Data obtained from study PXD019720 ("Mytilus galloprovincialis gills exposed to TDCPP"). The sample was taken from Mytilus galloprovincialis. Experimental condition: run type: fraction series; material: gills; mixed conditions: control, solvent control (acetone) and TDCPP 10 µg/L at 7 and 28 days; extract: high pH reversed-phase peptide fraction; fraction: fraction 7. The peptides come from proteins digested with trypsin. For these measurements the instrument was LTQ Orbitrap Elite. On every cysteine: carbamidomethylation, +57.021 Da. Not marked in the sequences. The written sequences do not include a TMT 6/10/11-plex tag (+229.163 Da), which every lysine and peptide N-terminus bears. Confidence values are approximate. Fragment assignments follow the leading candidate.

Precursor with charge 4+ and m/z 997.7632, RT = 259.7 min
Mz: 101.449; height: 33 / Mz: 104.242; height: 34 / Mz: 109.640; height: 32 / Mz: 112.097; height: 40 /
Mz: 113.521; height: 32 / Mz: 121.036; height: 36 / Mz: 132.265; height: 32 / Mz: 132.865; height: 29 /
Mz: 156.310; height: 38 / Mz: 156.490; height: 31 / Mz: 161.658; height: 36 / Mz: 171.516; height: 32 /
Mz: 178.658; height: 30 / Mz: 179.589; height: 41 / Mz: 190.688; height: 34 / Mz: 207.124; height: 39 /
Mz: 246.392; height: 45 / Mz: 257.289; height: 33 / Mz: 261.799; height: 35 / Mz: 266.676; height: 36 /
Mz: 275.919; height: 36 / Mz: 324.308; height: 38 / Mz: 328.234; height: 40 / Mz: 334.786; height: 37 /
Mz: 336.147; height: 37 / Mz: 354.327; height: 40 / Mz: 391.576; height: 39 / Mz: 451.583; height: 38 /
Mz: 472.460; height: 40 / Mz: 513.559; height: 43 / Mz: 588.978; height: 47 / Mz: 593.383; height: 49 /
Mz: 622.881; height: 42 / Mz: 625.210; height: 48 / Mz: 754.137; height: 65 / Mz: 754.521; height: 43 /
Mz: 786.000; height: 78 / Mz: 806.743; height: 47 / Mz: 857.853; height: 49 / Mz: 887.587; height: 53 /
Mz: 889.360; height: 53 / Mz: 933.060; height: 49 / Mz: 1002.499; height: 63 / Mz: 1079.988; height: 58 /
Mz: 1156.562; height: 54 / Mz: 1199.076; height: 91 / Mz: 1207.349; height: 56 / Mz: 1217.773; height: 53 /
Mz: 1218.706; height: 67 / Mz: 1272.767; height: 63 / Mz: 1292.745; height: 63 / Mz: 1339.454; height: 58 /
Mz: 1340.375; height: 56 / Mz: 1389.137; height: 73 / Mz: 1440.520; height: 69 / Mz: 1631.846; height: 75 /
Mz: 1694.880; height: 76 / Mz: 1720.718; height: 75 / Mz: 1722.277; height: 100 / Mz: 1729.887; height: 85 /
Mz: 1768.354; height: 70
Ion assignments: -
Possible identities: none found